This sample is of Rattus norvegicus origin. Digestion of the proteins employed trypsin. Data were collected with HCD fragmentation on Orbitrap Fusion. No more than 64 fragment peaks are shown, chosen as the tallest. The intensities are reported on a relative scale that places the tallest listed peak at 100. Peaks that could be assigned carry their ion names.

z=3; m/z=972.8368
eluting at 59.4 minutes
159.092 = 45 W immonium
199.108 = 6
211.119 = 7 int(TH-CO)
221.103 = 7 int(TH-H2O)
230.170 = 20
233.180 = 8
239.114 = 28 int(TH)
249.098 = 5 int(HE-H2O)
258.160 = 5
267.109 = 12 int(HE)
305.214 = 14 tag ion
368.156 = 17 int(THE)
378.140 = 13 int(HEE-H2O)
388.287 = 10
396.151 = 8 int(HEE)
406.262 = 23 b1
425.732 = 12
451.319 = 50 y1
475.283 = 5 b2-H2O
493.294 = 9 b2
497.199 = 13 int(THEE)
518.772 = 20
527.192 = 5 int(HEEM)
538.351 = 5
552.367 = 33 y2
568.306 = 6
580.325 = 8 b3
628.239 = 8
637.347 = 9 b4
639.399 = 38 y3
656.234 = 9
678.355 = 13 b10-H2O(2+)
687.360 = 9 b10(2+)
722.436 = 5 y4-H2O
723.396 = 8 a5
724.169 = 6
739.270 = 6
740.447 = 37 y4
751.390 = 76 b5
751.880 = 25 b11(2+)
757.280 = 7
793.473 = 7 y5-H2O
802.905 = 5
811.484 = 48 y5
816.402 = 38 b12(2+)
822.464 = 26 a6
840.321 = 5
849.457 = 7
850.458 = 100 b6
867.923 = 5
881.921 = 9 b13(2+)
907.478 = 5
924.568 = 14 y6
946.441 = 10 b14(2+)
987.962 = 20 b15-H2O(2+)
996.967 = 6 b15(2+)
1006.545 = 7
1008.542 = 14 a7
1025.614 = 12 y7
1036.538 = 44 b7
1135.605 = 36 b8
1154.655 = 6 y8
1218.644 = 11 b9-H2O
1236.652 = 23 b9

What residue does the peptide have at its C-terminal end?
Residue: lysine (K).

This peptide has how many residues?
21 amino acid residues.

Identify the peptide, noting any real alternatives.
(+304.21)-TSSGNVWVTHEEMETLATSTK(+304.21) (confident, 99%)